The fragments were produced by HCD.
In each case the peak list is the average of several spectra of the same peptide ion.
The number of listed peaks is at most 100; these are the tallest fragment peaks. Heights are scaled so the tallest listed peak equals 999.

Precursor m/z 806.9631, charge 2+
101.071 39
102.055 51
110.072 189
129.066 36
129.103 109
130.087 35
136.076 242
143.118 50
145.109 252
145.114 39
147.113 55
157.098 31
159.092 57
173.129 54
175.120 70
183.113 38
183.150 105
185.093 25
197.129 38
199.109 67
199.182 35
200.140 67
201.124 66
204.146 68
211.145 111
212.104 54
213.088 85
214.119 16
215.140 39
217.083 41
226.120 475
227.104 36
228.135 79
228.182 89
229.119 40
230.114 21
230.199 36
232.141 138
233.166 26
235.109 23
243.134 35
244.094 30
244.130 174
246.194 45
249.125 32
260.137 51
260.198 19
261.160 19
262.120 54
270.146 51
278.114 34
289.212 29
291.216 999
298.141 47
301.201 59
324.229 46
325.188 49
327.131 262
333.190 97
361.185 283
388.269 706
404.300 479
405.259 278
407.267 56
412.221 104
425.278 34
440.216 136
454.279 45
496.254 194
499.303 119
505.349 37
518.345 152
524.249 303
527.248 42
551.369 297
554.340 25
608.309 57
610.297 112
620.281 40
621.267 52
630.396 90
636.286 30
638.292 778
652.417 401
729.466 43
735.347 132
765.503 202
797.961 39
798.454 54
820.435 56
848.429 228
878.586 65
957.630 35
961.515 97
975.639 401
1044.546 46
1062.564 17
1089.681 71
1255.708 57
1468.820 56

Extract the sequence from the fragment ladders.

With m/z 806.9631 and charge 2+, the precursor has a neutral mass of 1611.912 Da.

y series from the C-terminal end, starting value H2O + H+ (19.018):
y1 291.216: +272.198 = K(+144.10)
y2 404.300: +113.084 = L/I
y3 551.369: +147.069 = F
y4 652.417: +101.048 = T
y5 765.503: +113.086 = L/I
y6 878.586: +113.083 = L/I
y7 975.639: +97.053 = P
y8 1089.681: +114.042 = N
The last y ion falls 523.24 short of MH+, which corresponds to unidentified residues

b series, N-terminal end first, starting from the mass of a proton (1.007):
b1 232.141: +231.134 = S with the terminal +144.10
b2 361.185: +129.044 = E
b3 524.249: +163.064 = Y
b4 638.292: +114.043 = N
b5 735.347: +97.055 = P
b6 848.429: +113.082 = L/I
b7 961.515: +113.086 = L/I
b8 1062.564: +101.049 = T
Gap from the last b ion to MH+ - H2O: 532.34 = unidentified residues

Match: (itraq4)-SEYNPLLTFLK(itraq4), calculated mass 1611.912 Da. Telling L from I takes more than these masses.

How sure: firm
Ions assigned: y1+ (291.216); b4+ (638.292); y2+ (404.300); y7+ (975.639); y4+ (652.417); b3+ (524.249); y3+ (551.369); b2+ (361.185); tag ion (145.109); immonium Y (136.076); b6+ (848.429); y5+ (765.503); a3+ (496.254); b1+ (232.141); b5+ (735.347); a4+ (610.297); int. PL (211.145); int. PL-CO (183.150); b7+ (961.515); a2+ (333.190); y8+ (1089.681); a1+ (204.146); y6+ (878.586); a6+ (820.435); precursor-NH3++ (798.454); int. NP (212.104); b4-NH3+ (621.267); immonium E (102.055); int. NPL (325.188); b8-H2O+ (1044.546); int. PLL (324.229); b4-H2O+ (620.281); int. LT (215.140); precursor-H2O++ (797.961); int. LT-H2O (197.129); y7-H2O+ (957.630); int. PLLT (425.278); int. YN (278.114); int. TF (249.125); int. FL-CO (233.166); int. FL (261.160); b8+ (1062.564)